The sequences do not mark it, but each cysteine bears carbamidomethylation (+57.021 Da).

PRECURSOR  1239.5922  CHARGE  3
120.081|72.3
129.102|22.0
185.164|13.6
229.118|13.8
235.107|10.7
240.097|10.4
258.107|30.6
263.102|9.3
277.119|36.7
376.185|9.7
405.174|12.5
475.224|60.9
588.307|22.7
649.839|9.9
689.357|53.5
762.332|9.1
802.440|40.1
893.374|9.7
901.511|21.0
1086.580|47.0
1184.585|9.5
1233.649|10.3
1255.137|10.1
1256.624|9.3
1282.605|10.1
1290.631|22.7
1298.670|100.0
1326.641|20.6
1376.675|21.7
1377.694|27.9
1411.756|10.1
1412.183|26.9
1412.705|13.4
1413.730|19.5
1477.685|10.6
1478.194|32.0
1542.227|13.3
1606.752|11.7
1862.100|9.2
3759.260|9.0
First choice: LDFEQEMATAASSSSLEKSYELPDGQVITIGNER picked at isotope +1
Confidence: strong, 90%
Modified residues: none; Elemental formula: C158H251N41O60S; Calculated mass: 3714.7571 Da; Precursor neutral mass: 3715.755 Da (M+1 peak); Stretches of unproven order: L1-D2, E4-Q5, T9-A10, S12-E21, P23-D24, G25-Q26, G31-R34
Fragment assignments: 1298.670 y(12) | 120.081 Imm-F | 475.224 y(4) | 689.357 y(6) | 1086.580 y(10) | 802.440 y(7) | 277.119 int. FE | 258.107 int. EQ | 1412.183 y(27)^2 | 588.307 y(5) | 1290.631 y(24)^2 | 1376.675 y(26)^2 | 901.511 y(8) | 229.118 b(2) | 1542.227 y(29)^2 | 405.174 int. FEQ | 235.107 int. DF-CO | 240.097 int. EQ-H2O | 1411.756 y(13) | 1255.137 y(23)^2 | 649.839 y(12)^2 | 376.185 b(3) | 893.374 b(7) | 1184.585 y(11)-NH3 | 263.102 int. DF | 762.332 b(6)

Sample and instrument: Source species: Homo sapiens. Conditions of this sample: material: cell lysate; method: SILAC, Q Exactive; silac pair: MCF-10A vs MCF-7. Peptide fragmentation: HCD.